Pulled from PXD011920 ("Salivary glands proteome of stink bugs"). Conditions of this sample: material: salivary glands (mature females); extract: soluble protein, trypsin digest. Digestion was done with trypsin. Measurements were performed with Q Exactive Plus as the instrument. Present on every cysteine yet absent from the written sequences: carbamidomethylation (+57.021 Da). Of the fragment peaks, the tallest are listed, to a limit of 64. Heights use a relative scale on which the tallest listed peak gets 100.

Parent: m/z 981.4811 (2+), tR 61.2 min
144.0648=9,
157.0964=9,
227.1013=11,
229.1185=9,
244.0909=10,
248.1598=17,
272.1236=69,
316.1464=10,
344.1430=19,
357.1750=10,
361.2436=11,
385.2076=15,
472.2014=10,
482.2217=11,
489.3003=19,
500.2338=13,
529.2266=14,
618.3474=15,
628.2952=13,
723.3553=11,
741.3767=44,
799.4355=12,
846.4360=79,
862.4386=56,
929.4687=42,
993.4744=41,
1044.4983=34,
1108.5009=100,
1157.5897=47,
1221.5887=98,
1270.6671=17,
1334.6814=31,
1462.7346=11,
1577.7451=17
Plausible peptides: {"GVDLDQLLDM[Oxidation]PMEQLTK": "likely", "GVDLDQLLDMPM[Oxidation]EQLTK": "unlikely"}
The doubt is over which residue is modified.
Precursor neutral mass: 1960.948 Da
Explained peaks (first sequence):
157.0964: b(2)
229.1185: int DL
244.0909: int DQ
248.1598: y(2)
272.1236: b(3)
344.1430: int DLD
357.1750: int LDQ
361.2436: y(3)
385.2076: b(4)
472.2014: int DLDQ
482.2217: b(5)-18
489.3003: y(4)
500.2338: b(5)
618.3474: y(5)
628.2952: b(6)
741.3767: b(7)
846.4360: y(7)
929.4687: y(8)-64
993.4744: y(8)
1044.4983: y(9)-64
1108.5009: y(9)
1157.5897: y(10)-64
1221.5887: y(10)
1270.6671: y(11)-64
1334.6814: y(11)
1462.7346: y(12)
1577.7451: y(13)